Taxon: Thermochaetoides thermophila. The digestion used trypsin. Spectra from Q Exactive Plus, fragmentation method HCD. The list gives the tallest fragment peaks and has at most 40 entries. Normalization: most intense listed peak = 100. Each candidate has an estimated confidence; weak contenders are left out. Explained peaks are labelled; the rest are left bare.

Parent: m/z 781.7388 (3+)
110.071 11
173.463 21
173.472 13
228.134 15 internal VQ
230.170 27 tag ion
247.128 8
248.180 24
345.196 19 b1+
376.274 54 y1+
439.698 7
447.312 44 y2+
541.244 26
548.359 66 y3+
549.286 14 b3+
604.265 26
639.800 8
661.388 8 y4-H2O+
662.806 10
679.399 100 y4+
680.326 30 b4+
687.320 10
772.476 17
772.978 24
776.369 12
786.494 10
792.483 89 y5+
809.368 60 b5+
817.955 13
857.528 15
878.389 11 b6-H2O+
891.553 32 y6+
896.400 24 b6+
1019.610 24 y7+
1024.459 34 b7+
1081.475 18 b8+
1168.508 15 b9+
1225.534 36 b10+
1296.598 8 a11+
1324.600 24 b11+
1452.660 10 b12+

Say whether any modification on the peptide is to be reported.
Yes. On the peptide: a TMT 6/10/11-plex tag on the N-terminus, deamidation on N1 and a TMT 6/10/11-plex tag on K18.

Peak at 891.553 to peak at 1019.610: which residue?
The two peaks differ by 128.057; this matches glutamine (Q), residue mass 128.059.

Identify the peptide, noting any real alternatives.
(tmt)-N(deam)GFMESQGSGVQVIMTAK(tmt) - confident, 99%